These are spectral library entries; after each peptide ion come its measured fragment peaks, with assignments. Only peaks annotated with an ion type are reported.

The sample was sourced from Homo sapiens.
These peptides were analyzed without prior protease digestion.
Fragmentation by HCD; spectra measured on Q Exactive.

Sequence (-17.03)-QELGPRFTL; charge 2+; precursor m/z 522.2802
74.061 58 Imm-T
84.045 59 a(1)
86.097 999 Imm-L/I
101.071 63 Imm-Q
102.056 35 Imm-E
120.081 89 Imm-F
132.102 279 y(1)
171.113 22 int. LG
213.087 20 a(2)
215.139 64 y(2)-H2O
225.123 15 int. EL-H2O
233.150 56 y(2)
241.081 43 b(2)
243.133 78 int. EL
249.123 23 int. FT
311.182 24 int. GPR
317.189 41 y(5)^2+
326.170 32 a(3)
336.695 27 y(6)-H2O^2+
345.700 21 y(6)^2+
354.166 94 b(3)
402.244 26 y(7)^2+
411.189 24 b(4)
456.734 16 b(8)^2+
513.275 21 prec-H2O^2+
536.320 18 y(4)
615.363 17 y(5)-H2O
633.371 196 y(5)
664.341 83 b(6)
672.382 40 y(6)-H2O
690.393 249 y(6)
783.420 46 a(7)
803.482 31 y(7)
811.411 69 b(7)
884.463 39 a(8)
894.447 28 b(8)-H2O
912.454 93 b(8)
ID confidence: confident, 99%

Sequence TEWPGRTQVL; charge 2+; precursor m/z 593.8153
84.045 51 Imm-E-H2O
86.097 640 Imm-L/I
101.071 40 Imm-Q
102.055 67 Imm-E
132.102 172 y(1)
159.092 787 Imm-W
203.103 215 a(2)
231.098 325 b(2)
231.170 60 y(2)
385.730 96 y(7)^2+
417.176 75 b(3)
470.256 60 y(8)-NH3^2+
478.772 119 y(8)^2+
540.289 27 int. PGRTQ
584.806 40 prec-H2O^2+
639.358 61 int. PGRTQV
673.401 70 y(6)
709.341 37 b(6)-H2O
753.430 31 y(7)-NH3
770.452 999 y(7)
956.531 238 y(8)
ID confidence: confident, 99%

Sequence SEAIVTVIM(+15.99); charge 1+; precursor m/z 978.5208
72.081 46 Imm-V
86.097 65 Imm-L/I
166.053 230 y(1)
183.113 20 int. VT-H2O
185.129 31 int. AI
201.124 96 int. VT
213.160 28 int. IV
217.082 63 b(2)
279.137 608 y(2)
282.182 62 int. VTV-H2O
284.197 50 int. AIV
288.119 370 b(3)
300.190 68 int. VTV
314.171 19 int. EAI
314.207 113 y(3)-CH4SO
373.209 140 a(4)
378.206 123 y(3)
383.192 91 b(4)-H2O
401.203 432 b(4)
472.277 96 a(5)
479.254 343 y(4)
482.261 118 b(5)-H2O
500.272 334 b(5)
560.313 25 y(5)-H2O
573.327 39 a(6)
578.323 94 y(5)
583.309 999 b(6)-H2O
601.319 304 b(6)
672.396 28 a(7)
682.377 539 b(7)-H2O
700.387 139 b(7)
795.458 53 b(8)-H2O
813.476 36 b(8)
ID confidence: confident, 99%

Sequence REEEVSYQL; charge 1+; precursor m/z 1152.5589
86.097 44 Imm-L/I
132.102 21 y(1)
286.151 44 b(2)
415.192 168 b(3)
544.238 191 b(4)
626.280 31 b(5)-NH3
643.301 44 b(5)
730.343 24 b(6)
876.376 36 b(7)-NH3
893.404 77 b(7)
993.467 29 a(8)
1004.444 33 b(8)-NH3
1021.471 140 b(8)
1134.546 271 prec-H2O
1135.527 999 prec-NH3
ID confidence: confident, 99%